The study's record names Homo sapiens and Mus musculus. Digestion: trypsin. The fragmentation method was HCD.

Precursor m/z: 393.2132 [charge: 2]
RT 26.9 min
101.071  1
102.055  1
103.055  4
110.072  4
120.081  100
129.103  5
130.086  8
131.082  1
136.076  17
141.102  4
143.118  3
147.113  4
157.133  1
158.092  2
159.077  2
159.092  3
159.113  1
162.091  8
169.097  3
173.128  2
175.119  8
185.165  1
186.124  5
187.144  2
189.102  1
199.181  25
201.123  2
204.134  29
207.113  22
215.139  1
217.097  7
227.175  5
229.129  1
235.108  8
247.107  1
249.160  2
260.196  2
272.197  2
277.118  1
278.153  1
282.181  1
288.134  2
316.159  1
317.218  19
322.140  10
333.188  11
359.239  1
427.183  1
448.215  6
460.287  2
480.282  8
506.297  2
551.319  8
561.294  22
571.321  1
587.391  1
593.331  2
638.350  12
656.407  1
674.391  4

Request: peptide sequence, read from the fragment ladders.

With a charge of 2+, the precursor at m/z 393.2132 amounts to 784.412 Da as a neutral molecule.

Stepping through the y ions from the C-terminus, beginning from water plus a proton (19.018):
y1 147.113: +128.095 = K
y2 204.134: +57.021 = G
y3 317.218: +113.084 = L/I
y5 551.319: +234.101 = possibly A + Y, or F + S, or H + P
y6 638.350: +87.031 = S
Spacing between the final y ion and MH+: 147.07 = F

b ladder as read from the N-terminus, with a proton (1.007) as the base:
b2 235.108: +234.101 = possibly A + Y, or F + S, or H + P
b3 322.140: +87.032 = S

Given the precursor mass, the b ion at 322.140 and the y ion at 317.218 break bonds that are 147.07 apart: F

The match is the peptide FSSFLGK. Its calculated mass is 784.412 Da. Note that the steps do not separate L from I.

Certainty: very high
Fragment annotation: [(120.081, "immonium F"), (129.103, "y1-H2O"), (130.086, "y1-NH3"), (147.113, "y1"), (186.124, "y2-H2O"), (204.134, "y2"), (207.113, "a2"), (217.097, "b2-H2O"), (235.108, "b2"), (317.218, "y3"), (322.140, "b3"), (551.319, "y5"), (638.350, "y6")]